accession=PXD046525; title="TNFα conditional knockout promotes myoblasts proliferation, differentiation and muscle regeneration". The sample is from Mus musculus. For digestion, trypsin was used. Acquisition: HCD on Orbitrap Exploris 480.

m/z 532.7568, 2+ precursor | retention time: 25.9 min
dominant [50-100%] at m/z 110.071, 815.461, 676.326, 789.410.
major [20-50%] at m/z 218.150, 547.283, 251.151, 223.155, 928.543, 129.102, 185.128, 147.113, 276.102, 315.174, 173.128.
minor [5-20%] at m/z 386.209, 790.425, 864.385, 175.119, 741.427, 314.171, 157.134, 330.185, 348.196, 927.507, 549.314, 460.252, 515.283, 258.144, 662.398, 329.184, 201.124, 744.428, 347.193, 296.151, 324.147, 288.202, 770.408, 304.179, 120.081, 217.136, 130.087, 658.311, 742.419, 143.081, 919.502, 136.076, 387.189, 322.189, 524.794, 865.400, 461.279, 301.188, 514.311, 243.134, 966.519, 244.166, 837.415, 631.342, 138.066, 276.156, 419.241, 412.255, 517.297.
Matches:
#1 SGMLESGIDR | high, 99%
PTMs: none
Chemical formula: C42H73N13O17S
Theoretical neutral mass: 1063.4968 Da
Error: +2.1 ppm
Matched intensity: 22%
Backbone bonds with an ion: 5 of 9
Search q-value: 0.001
Source protein: Biorientation of chromosomes in cell division protein 1-like 1 (Bod1l, E9Q6J5)
Position in protein: 122-131
Organism: Mus musculus
Order taken from the database: S1-M3, G7-D9
Assigned peaks: 175.119: y1; 258.144: int. SGI; 276.102: b3; 387.189: int. LESG; 460.252: y4; 547.283: y5; 658.311: y6-H2O; 676.326: y6; 789.410: y7
Likely co-fragmented peptide: HLALNLQEK [z=2] - 147.113: y1; 251.151: b2; 276.156: y2; 322.189: b3; 517.297: y4; 549.314: b5; 631.342: y5; 662.398: b6; 744.428: y6; 815.461: y7; 919.502: b8; 928.543: y8